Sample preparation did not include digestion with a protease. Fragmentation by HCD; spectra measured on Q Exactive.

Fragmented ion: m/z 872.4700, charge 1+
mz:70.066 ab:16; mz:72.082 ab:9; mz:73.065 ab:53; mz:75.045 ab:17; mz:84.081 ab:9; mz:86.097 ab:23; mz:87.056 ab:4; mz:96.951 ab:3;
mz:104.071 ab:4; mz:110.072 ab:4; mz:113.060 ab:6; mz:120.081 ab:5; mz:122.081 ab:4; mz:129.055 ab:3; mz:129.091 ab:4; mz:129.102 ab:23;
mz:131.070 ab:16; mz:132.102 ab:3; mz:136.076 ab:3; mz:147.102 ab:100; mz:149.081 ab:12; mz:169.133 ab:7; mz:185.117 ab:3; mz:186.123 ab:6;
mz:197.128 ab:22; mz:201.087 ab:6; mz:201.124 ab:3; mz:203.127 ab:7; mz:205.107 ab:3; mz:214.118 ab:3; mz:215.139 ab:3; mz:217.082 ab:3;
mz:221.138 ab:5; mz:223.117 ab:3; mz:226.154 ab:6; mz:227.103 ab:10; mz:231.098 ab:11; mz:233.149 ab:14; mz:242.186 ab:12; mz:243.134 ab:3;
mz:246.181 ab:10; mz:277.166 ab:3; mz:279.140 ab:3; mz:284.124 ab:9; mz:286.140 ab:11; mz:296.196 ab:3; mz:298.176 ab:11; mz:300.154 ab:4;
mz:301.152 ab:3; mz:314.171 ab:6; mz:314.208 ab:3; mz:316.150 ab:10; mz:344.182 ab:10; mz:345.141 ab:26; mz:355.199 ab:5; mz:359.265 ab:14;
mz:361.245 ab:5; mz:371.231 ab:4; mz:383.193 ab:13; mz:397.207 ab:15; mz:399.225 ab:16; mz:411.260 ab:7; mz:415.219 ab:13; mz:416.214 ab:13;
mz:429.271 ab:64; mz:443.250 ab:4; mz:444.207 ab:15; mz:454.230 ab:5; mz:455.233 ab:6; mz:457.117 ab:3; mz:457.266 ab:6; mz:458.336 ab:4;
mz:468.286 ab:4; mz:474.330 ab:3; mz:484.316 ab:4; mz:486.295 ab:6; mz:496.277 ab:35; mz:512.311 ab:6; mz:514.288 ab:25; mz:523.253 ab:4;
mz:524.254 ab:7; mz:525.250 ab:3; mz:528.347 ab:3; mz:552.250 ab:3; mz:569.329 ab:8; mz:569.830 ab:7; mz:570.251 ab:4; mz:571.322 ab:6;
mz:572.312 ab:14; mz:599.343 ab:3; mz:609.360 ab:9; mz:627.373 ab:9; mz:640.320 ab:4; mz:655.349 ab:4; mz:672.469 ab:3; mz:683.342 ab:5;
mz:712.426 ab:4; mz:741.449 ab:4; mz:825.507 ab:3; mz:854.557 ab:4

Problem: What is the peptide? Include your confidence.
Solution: TENVPVTL (0.99)

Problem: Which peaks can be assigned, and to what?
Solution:
Imm-P: 70.066
Imm-V: 72.082
Imm-L/I: 86.097
Imm-N: 87.056
y_1: 132.102
y_2-H2O: 215.139
b_2: 231.098
y_2: 233.149
internal-VPV: 296.196
internal-PVT: 298.176
y_3-H2O: 314.208
b_3: 345.141
y_4-H2O: 411.260
a_4: 416.214
y_4: 429.271
b_4: 444.207
b_5-H2O: 523.253
Further peaks fit a co-eluting peptide: AELTVIKV (1+), giving b_2 201.087, y_2 246.181, b_3 314.171, y_3 359.265, b_4 415.219, y_4 458.336, b_5 514.288, b_6 627.373, y_6 672.469